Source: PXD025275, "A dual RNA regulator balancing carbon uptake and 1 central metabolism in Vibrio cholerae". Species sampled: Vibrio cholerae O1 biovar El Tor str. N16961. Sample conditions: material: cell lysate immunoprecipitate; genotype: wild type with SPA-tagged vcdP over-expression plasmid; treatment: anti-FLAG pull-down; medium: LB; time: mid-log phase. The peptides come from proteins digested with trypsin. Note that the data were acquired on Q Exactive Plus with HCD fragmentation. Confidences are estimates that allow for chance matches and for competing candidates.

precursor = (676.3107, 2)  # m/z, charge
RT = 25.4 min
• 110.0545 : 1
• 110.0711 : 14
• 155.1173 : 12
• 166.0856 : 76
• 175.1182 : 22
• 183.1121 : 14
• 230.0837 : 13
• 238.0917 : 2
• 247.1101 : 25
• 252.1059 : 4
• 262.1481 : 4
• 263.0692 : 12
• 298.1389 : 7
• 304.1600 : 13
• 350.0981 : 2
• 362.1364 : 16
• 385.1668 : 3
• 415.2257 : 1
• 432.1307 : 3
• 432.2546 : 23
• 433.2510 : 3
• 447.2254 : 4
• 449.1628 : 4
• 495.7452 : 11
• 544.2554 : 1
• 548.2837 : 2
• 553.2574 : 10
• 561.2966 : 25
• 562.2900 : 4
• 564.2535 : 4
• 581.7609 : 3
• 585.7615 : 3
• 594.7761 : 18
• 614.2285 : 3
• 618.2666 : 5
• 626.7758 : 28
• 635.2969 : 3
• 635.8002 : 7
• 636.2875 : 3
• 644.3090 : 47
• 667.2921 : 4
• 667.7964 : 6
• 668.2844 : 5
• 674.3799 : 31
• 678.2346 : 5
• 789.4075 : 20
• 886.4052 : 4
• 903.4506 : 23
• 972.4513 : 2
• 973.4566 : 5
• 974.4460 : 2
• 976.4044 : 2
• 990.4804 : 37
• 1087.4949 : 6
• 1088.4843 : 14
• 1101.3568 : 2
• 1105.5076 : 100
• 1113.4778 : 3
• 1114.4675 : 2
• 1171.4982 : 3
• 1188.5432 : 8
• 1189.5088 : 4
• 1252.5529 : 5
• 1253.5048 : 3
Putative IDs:
#1 VM[Oxidation]DSNDIEKER (very high)
Chemical formula: C53H90N16O23S; Calculated monoisotopic mass: 1350.6085 Da; Precursor error: -1.3 ppm; Cleavages seen: 10 of 10; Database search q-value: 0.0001; Source protein: Large ribosomal subunit assembly factor BipA (bipA, Q9KNJ4); Location: 46-56; Protein's organism: Vibrio cholerae; Neutral mass: 1350.607 Da
Interpreted peaks: 175.1182 -> y1, 183.1121 -> b2-CH4SO, 247.1101 -> b2, 263.0692 -> int(M[Oxidation]D), 298.1389 -> b3-CH4SO, 304.1600 -> y2, 350.0981 -> int(M[Oxidation]DS), 362.1364 -> b3, 385.1668 -> b4-CH4SO, 415.2257 -> y3-NH3, 432.1307 -> int(DSND), 432.2546 -> y3, 495.7452 -> y8(2+), 544.2554 -> y9-H2O(2+), 553.2574 -> y9(2+), 561.2966 -> y4, 594.7761 -> y10-CH4SO(2+), 618.2666 -> y10-NH3(2+), 626.7758 -> y10(2+), 644.3090 -> p-CH4SO(2+), 667.7964 -> p-NH3(2+), 674.3799 -> y5, 678.2346 -> b6, 789.4075 -> y6, 903.4506 -> y7, 973.4566 -> y8-NH3, 990.4804 -> y8, 1087.4949 -> y9-H2O, 1088.4843 -> y9-NH3, 1105.5076 -> y9, 1188.5432 -> y10-CH4SO, 1252.5529 -> y10